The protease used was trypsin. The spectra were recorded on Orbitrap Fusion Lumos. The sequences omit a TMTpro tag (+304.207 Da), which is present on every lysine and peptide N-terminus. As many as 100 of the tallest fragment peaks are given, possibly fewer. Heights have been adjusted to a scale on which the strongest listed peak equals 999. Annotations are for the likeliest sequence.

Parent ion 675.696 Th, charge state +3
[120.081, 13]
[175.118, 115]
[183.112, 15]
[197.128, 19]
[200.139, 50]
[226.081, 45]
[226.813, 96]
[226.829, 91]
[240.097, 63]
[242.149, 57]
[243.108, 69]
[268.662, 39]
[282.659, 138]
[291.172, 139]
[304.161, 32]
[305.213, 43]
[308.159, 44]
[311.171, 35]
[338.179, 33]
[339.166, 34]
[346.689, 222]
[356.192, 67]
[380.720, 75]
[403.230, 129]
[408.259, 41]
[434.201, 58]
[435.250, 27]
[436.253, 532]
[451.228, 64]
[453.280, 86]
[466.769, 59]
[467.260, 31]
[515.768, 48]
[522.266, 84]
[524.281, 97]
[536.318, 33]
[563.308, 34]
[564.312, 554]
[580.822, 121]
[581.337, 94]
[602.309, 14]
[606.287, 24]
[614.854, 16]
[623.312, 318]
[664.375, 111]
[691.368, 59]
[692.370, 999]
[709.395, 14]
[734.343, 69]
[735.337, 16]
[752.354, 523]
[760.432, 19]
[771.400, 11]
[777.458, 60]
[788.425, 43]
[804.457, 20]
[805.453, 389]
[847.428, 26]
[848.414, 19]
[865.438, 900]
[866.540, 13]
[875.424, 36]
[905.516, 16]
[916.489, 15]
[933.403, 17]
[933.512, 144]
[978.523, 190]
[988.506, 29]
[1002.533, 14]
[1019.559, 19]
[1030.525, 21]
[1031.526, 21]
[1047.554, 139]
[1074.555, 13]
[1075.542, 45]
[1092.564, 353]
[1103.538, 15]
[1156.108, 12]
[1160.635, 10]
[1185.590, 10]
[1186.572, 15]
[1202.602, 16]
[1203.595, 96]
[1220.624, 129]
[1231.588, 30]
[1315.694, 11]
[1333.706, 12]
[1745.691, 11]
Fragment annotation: 175.12 is y1 +R; 304.16 is y2 +E; 451.23 is y3 +F; 522.27 is y4 +A; 623.31 is y5 +T; 752.35 is y6 +E; 865.44 is y7 +I; 978.52 is y8 +I; 1092.56 is y9 +N; 1220.62 is y10 +Q; 1333.71 is y11 +L; 436.25 is b1 +M; 564.31 is b2 +Q; 692.37 is b3 +Q; 805.45 is b4 +L; 933.51 is b5 +Q; 1047.55 is b6 +N; 1160.64 is b7 +I; 434.20 is y3-NH3; 606.29 is y5-NH3; 734.34 is y6-H2O; 847.43 is y7-H2O; 848.41 is y7-NH3; 1074.56 is y9-H2O; 1075.54 is y9-NH3; 1202.60 is y10-H2O; 1203.60 is y10-NH3; 1315.69 is y11-H2O; 788.43 is b4-NH3; 916.49 is b5-NH3; 1030.53 is b6-NH3; 408.26 is a1; 536.32 is a2; 664.38 is a3; 777.46 is a4; 905.52 is a5; 1019.56 is a6; 242.15 is int. QL; 243.11 is int. QN; 356.19 is int. LQN; 120.08 is F immonium; 305.21 is intact tag; 1031.53 is b6-NH3 M+1
Candidates, best first:
#1 MQQLQNIIETAFER (99%)
Modifications: only the fixed ones
Share of listed intensity explained: 74%
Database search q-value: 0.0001
Precursor neutral mass: 2024.066 Da
Residues whose order the peaks leave open: none